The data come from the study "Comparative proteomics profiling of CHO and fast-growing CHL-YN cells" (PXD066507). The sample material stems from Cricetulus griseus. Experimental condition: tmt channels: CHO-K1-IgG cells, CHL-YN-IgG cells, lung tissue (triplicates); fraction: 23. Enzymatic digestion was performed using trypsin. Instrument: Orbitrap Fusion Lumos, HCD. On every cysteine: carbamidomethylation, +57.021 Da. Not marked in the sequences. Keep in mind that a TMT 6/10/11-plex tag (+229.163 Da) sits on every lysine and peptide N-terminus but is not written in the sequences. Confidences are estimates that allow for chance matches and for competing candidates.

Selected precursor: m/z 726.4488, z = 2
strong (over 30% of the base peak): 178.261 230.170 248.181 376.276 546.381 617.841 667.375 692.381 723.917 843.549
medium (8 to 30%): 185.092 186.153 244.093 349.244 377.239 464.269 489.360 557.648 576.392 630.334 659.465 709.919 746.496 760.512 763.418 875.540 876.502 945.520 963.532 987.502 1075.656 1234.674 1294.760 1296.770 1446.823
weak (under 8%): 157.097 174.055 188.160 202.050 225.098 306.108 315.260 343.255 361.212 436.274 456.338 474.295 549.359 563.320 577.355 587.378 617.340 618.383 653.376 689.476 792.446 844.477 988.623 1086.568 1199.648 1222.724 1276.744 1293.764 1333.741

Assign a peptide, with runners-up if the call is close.
FSLDALSLK 99%

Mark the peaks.
230.170 is tag ion; 349.244 is a1; 376.276 is y1; 377.239 is b1; 436.274 is a2; 464.269 is b2; 489.360 is y2; 549.359 is a3; 576.392 is y3; 577.355 is b3; 689.476 is y4; 692.381 is b4; 760.512 is y5; 763.418 is b5; 875.540 is y6; 876.502 is b6; 945.520 is b7-18; 963.532 is b7; 988.623 is y7; 1075.656 is y8

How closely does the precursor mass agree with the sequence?
The error is +2.0 ppm, given a calculated m/z of 726.4473.

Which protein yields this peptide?
Dynein light intermediate chain (Dync1li1, A0A8C2QLB3), residues 134 to 142 (other genes whose proteins hold it: 1).

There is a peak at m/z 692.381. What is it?
Peak at m/z 692.381, assigned b4: the first 4 residues (FSLD), charge 1+.